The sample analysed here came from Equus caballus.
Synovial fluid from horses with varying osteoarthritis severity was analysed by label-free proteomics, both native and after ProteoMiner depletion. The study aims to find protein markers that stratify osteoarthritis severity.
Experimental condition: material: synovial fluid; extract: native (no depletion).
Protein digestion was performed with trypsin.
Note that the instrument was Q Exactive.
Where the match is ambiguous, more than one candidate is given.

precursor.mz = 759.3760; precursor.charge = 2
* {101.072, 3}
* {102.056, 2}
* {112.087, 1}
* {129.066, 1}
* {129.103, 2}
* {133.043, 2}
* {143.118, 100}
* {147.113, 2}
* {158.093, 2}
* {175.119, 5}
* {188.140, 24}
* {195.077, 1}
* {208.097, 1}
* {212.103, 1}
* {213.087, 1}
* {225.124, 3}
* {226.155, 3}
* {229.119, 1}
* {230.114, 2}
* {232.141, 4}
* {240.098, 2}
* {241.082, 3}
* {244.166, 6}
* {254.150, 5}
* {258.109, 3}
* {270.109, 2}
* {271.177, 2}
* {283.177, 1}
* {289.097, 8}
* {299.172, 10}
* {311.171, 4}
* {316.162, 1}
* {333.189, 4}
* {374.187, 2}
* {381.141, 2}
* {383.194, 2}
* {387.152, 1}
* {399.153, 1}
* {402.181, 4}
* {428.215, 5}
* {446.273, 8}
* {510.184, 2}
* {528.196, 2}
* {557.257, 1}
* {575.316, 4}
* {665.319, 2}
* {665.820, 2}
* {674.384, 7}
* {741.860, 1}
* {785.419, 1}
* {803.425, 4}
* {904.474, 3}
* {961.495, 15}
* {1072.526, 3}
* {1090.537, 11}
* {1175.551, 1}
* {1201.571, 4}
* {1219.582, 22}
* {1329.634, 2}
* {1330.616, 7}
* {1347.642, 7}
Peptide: [+57.0215]-IQEEGTEVELTGR - 85%
Chemical formula: C62H104N18O26 | Monoisotopic mass: 1516.7369 Da | Error: +0.3 ppm | Intensity explained: 74% | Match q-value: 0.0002 | From protein: Alpha-2-macroglobulin (A2M, F6RI47) | Protein positions: 326-338 | Protein's organism: Equus caballus | Neutral mass: 1516.737 Da
Assigned peaks: 143.118 (a1), 1219.582 (y11), 961.495 (y9), 1090.537 (y10), 299.172 (b2), 446.273 (y4), 674.384 (y6), 1330.616 (y12-NH3), 1347.642 (y12), 428.215 (b3), 175.119 (y1), 1201.571 (y11-H2O), 333.189 (y3), 575.316 (y5), 803.425 (y7), 232.141 (y2), 1072.526 (y10-H2O), 258.109 (int QE), 904.474 (y8), 101.072 (imm(Q)), 102.056 (imm(E)), 1329.634 (y12-H2O), 271.177 (a2), 240.098 (int QE-H2O), 158.093 (y1-NH3), 665.820 (y12-H2O^2+i), 665.319 (y12-H2O^2), 230.114 (int QE-CO), 316.162 (y3-NH3), 785.419 (y7-H2O), 387.152 (int QEE), 557.257 (b4), 112.087 (imm(R-NH3)), 229.119 (int EV)